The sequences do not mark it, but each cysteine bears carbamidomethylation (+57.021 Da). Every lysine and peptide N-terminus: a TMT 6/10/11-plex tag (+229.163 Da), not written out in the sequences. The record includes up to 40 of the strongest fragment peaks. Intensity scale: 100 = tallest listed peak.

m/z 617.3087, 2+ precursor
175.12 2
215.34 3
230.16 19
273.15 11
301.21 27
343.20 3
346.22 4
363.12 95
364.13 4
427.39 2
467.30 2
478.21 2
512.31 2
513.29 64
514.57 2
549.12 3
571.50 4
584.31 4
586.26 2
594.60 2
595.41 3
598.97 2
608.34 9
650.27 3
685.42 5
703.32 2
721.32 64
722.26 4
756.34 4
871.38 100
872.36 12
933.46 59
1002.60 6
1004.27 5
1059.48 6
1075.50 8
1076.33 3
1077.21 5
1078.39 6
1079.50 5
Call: APDATADMGR (prob. 0.99)
Bond coverage: 8 of 9 | Protein: Alpha-mannosidase 2C1 (Man2c1, Q91W89) | Organism: Mus musculus | Precursor neutral mass: 1232.603 Da | Residues whose order the peaks leave open: P2-D3
Identified fragments:
  175.12 y1+
  273.15 a1+
  301.21 b1+
  346.22 y3-NH3+
  363.12 y3+
  364.13 y3+ isotope
  467.30 y9++
  478.21 y4+
  513.29 b3+
  549.12 y5+
  584.31 b4+
  608.34 precursor-H2O++
  650.27 y6+
  685.42 b5+
  703.32 y7-H2O+
  721.32 y7+
  722.26 y7+ isotope
  756.34 b6+
  871.38 b7+
  872.36 b7+ isotope
  933.46 y9+
  1002.60 b8+
  1059.48 b9+

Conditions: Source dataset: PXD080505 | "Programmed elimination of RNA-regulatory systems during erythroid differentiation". The study's record names Homo sapiens and Mus musculus. Sample conditions: material: sorted blood reticulocytes; method: TMT multiplexed, SPS-MS3 with FAIMS; fraction: BPRP fraction 06. Cleavage enzyme: trypsin. The technique used to fragment the peptides was CID. MS2 resolution: low (0.5 m/z tolerance).